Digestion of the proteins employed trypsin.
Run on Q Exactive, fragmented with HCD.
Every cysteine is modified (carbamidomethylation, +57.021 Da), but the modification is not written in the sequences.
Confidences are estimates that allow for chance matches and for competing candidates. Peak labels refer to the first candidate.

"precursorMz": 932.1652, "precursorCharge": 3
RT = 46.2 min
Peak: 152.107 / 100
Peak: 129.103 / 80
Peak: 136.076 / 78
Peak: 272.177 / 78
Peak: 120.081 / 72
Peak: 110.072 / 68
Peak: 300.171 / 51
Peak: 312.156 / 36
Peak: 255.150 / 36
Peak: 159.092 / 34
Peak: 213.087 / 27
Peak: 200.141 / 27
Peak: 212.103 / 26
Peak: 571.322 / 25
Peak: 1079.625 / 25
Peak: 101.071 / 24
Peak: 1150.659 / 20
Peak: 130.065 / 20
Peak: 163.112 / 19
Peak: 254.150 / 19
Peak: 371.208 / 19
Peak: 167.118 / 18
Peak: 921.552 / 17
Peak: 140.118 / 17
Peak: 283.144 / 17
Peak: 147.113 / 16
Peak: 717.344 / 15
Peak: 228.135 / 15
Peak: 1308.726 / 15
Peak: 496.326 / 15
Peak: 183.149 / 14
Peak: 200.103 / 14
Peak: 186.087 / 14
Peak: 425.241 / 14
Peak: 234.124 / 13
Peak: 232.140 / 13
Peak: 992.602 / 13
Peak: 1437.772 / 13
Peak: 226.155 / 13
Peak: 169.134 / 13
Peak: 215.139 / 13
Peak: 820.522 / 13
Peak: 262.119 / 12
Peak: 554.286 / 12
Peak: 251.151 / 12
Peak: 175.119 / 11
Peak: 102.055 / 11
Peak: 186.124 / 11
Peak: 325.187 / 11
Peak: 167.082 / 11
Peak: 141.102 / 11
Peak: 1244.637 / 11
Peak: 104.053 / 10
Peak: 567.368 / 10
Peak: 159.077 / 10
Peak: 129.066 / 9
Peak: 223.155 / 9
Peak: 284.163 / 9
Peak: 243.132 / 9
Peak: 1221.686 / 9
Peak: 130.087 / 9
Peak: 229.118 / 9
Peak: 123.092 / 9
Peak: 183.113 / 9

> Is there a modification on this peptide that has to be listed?
Modified: yes (crotonylation on K21).

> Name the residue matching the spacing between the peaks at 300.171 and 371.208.
The match is alanine (A): gap 71.037, residue mass 71.037.

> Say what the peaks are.
y1 +K = 147.11 | y4 +HVI = 496.33 | y5 +A = 567.37 | y8 +TGK[Crotonyl] = 921.55 | y9 +A = 992.60 | y10 +S = 1079.63 | y11 +A = 1150.66 | y12 +A = 1221.69 | y13 +S = 1308.73 | y14 +E = 1437.77 | b2 +WL = 300.17 | b3 +A = 371.21 | b11 = 1244.64 | y1-H2O = 129.10 | y1-NH3 = 130.09 | a2 = 272.18 | PDV internal = 312.16 | GK[Crotonyl]A internal = 325.19 | PDVI internal = 425.24 | PDVIE internal = 554.29 | immonium Q = 101.07 | immonium E = 102.06 | immonium H = 110.07 | immonium Y = 136.08 | immonium W = 159.09

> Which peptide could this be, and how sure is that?
WLAQGTIYPDVIESAASATGK[Crotonyl]AHVIK [almost certain, 99%]

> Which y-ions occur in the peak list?
y1, y4, y5, y8, y9, y10, y11, y12, y13 and y14.

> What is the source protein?
GMP synthase [glutamine-hydrolyzing] (guaA, P64295), residues 331 to 356.

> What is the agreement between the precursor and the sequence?
The m/z should be 932.1640 in theory, so the error is +1.3 ppm.

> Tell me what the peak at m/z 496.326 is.
The signal at m/z 496.326 corresponds to y4, namely the last 4 residues (HVIK), charge 1+.